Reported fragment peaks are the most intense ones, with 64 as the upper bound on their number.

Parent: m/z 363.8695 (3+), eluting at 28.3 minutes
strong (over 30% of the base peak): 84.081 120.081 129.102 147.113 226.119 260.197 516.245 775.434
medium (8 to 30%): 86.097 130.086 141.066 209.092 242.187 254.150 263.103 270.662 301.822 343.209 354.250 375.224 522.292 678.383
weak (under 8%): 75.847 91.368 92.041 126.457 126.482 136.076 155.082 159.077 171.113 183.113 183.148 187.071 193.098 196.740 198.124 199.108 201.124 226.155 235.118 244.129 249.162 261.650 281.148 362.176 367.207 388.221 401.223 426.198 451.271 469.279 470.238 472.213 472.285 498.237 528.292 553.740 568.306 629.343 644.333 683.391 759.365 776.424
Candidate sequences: {"ADKPGVFDLK": "99%"}
Modifications: none | Monoisotopic mass: 1088.5866 Da | Share of listed intensity explained: 76% | Bond coverage: 7 of 9 | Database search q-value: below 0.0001 | From protein: ACB domain-containing protein (SMACR_01001, A0A8S8ZKQ8) | Protein's organism: Sordaria macrospora | Residues the ladder does not order: A1-D2, G5-V6
Interpreted peaks:
| m/z | ion |
|---|---|
| 84.081 | Imm-K-NH3 |
| 86.097 | Imm-L/I |
| 120.081 | Imm-F |
| 129.102 | y1-H2O |
| 130.086 | y1-NH3 |
| 147.113 | y1 |
| 155.082 | int. PG |
| 159.077 | a2 |
| 187.071 | b2 |
| 226.119 | b5-H2O 2+ |
| 226.155 | int. KP |
| 242.187 | y2-H2O |
| 244.129 | int. DK |
| 254.150 | int. PGV |
| 260.197 | y2 |
| 261.650 | y4 2+ |
| 263.103 | int. FD |
| 375.224 | y3 |
| 388.221 | y7 2+ |
| 516.245 | int. PGVFD |
| 522.292 | y4 |
| 568.306 | b6 |
| 678.383 | y6 |
| 775.434 | y7 |

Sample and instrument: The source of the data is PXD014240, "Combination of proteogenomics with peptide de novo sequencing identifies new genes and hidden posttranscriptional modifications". The specimen is from Sordaria macrospora. Sample conditions: strain: R19027 (wild type); genotype: wild type; genome: PRJNA391581; material: mycelium; time: 7 days; medium: BMM liquid medium; method: trypsin digestion, pH 8. Digestion protease: trypsin.